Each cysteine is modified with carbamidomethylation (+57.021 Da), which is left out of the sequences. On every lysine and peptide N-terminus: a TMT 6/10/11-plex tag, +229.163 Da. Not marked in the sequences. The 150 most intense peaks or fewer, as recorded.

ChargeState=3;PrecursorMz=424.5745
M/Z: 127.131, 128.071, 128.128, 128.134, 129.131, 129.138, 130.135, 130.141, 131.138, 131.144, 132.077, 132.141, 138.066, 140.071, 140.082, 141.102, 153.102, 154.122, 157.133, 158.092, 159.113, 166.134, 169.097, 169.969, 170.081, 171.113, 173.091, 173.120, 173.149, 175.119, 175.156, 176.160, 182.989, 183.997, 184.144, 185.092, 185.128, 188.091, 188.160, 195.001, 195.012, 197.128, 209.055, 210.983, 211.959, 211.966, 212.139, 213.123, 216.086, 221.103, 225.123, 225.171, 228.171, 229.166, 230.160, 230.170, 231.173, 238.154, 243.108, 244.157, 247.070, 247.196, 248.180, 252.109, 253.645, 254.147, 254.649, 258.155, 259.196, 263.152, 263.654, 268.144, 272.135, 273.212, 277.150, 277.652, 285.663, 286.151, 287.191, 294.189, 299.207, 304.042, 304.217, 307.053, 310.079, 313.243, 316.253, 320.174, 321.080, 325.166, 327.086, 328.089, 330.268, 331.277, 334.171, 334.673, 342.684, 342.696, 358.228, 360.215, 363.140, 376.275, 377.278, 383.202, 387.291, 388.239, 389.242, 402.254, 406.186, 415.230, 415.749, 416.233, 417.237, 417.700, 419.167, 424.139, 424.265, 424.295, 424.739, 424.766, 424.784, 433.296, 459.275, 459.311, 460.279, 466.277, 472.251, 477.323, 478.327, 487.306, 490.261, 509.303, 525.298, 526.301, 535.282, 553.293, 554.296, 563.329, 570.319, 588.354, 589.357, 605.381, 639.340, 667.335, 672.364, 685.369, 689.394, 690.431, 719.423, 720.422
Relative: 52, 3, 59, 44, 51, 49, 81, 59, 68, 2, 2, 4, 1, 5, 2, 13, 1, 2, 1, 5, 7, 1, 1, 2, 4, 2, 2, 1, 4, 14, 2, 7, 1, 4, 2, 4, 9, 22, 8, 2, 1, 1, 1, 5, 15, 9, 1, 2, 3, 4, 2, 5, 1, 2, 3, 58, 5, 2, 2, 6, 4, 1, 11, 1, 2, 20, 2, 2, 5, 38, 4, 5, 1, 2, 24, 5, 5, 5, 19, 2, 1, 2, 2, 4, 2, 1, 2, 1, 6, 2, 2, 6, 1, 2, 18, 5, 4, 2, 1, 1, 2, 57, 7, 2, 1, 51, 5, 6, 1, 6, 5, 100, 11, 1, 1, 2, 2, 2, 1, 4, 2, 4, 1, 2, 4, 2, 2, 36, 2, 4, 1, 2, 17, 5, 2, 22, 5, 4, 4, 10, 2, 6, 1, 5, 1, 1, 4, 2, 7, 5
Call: GEHNQTK
Confidence: 99%
Modified residues: only the fixed ones
Formula: C48[13C]8H92N14[15N]2O17
Monoisotopic mass: 1270.7035 Da
Bond coverage: 6 of 6
From protein: LIM domain and actin-binding protein 1 (Lima1, Q9ERG0)
Residues: 204-210
Taxon: Mus musculus
Measured neutral mass: 1270.702 Da
Residues whose order the peaks leave open: none
Fragment annotation: 127.131 tag reporter, 128.128 tag reporter, 128.134 tag reporter, 129.131 tag reporter, 129.138 tag reporter, 130.135 tag reporter, 130.141 tag reporter, 131.138 tag reporter, 131.144 tag reporter, 132.141 tag reporter isotope, 230.160 y(2)-H2O 2+, 230.170 tag ion, 231.173 tag ion isotope, 243.108 int NQ, 252.109 int HN, 259.196 a(1), 268.144 b(3)-H2O 2+, 277.150 b(3) 2+, 277.652 b(3) 2+ isotope, 287.191 b(1), 294.189 y(3)-H2O 2+, 325.166 b(4)-H2O 2+, 334.171 b(4) 2+, 334.673 b(4) 2+ isotope, 360.215 y(4) 2+, 376.275 y(1), 377.278 y(1) isotope, 388.239 a(2), 389.242 a(2) isotope, 416.233 b(2), 417.237 b(2) isotope, 459.311 y(2)-H2O, 477.323 y(2), 478.327 y(2) isotope, 525.298 a(3), 526.301 a(3) isotope, 535.282 b(3)-H2O, 553.293 b(3), 554.296 b(3) isotope, 588.354 y(3)-NH3, 589.357 y(3)-NH3 isotope, 605.381 y(3), 639.340 a(4), 667.335 b(4), 719.423 y(4), 720.422 y(4) isotope

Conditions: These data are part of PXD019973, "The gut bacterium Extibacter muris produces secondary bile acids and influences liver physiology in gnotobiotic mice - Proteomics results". The sample was sourced from Mus musculus. Conditions of this sample: material: liver. Enzyme used for proteolysis: trypsin. The peptides were measured on Q Exactive HF.